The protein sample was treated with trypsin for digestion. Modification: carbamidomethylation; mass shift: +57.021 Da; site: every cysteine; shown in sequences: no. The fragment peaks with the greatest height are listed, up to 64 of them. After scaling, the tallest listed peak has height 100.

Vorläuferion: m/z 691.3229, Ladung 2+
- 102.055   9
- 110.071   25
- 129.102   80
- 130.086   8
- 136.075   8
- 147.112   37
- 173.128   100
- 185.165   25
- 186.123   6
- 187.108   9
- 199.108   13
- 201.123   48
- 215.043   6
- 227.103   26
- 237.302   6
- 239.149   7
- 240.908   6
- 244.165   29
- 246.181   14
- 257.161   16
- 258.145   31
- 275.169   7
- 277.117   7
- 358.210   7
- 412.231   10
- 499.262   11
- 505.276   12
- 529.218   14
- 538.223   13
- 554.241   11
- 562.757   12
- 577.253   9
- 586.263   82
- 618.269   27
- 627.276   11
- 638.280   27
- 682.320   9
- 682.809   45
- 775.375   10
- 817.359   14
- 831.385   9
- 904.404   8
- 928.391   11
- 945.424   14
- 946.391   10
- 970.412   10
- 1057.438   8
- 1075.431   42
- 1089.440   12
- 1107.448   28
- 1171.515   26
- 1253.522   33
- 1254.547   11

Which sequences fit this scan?
KGYEEFESHQK, probability 0.99

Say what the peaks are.
147.112 = y1, 275.169 = y2, 412.231 = y3, 499.262 = y4, 775.375 = y6, 904.404 = y7, 1253.522 = y10, 627.276 = y10++, 186.123 = b2, 970.412 = b8, 554.241 = b9++, 618.269 = b10++, 129.102 = y1-H2O, 130.086 = y1-NH3, 257.161 = y2-H2O, 258.145 = y2-NH3, 682.320 = p-H2O++, 682.809 = p-NH3++, 102.055 = Imm-E, 110.071 = Imm-H, 136.075 = Imm-Y

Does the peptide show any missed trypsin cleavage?
Cleavage was missed after K1, for a total of 1.

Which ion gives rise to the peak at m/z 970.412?
Ion: b8. m/z: 970.412. Corresponds to the first 8 residues (KGYEEFES), charge 1+.